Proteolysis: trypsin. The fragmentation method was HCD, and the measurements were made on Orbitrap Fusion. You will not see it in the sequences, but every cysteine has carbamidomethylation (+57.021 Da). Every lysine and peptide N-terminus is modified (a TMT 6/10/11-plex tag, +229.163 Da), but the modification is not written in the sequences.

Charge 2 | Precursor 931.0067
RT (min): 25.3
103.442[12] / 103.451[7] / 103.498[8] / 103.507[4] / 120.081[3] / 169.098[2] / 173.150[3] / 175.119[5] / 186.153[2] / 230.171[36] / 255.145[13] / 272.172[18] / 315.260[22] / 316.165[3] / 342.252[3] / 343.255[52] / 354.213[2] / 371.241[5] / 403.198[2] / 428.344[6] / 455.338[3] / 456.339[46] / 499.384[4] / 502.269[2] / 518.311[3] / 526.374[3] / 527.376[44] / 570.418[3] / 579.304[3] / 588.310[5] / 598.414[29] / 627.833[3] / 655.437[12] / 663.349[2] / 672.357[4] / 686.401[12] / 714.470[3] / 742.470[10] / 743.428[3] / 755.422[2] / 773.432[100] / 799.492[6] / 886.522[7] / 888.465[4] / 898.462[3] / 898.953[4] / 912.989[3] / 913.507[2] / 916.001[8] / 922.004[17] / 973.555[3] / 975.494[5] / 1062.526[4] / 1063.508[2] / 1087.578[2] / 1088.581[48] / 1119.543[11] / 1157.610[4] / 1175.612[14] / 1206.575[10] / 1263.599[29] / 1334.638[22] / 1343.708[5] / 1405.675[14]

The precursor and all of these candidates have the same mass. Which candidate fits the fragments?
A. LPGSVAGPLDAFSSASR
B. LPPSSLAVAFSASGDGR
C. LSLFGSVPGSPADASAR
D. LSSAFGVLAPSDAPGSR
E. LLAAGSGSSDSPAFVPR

It's E: LLAAGSGSSDSPAFVPR. Ion types: b and y; matched: 2 for A, 2 for B, 2 for C, 2 for D and 26 for E.

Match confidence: 99%
Peak identities: y1 = 175.119 | y2 = 272.172 | y3 = 371.241 | y4 = 518.311 | y6 = 686.401 | y7 = 773.432 | y8 = 888.465 | y9 = 975.494 | y10 = 1062.526 | y11 = 1119.543 | y12 = 1206.575 | y13 = 1263.599 | y14 = 1334.638 | y15 = 1405.675 | b1 = 343.255 | b2 = 456.339 | b3 = 527.376 | b4 = 598.414 | b5 = 655.437 | b6 = 742.470 | b7 = 799.492 | b8 = 886.522 | b9 = 973.555 | b10 = 1088.581 | b11 = 1175.612 | b13 = 1343.708 | y2-NH3 = 255.145 | y3-NH3 = 354.213 | y7-H2O = 755.422 | b11-H2O = 1157.610 | a1 = 315.260 | a2 = 428.344 | a3 = 499.384 | a4 = 570.418 | a6 = 714.470 | prec-H2O 2+ = 922.004 | int PA = 169.098 | int PAF = 316.165 | int SPAF = 403.198 | imm(F) = 120.081 | tag ion = 230.171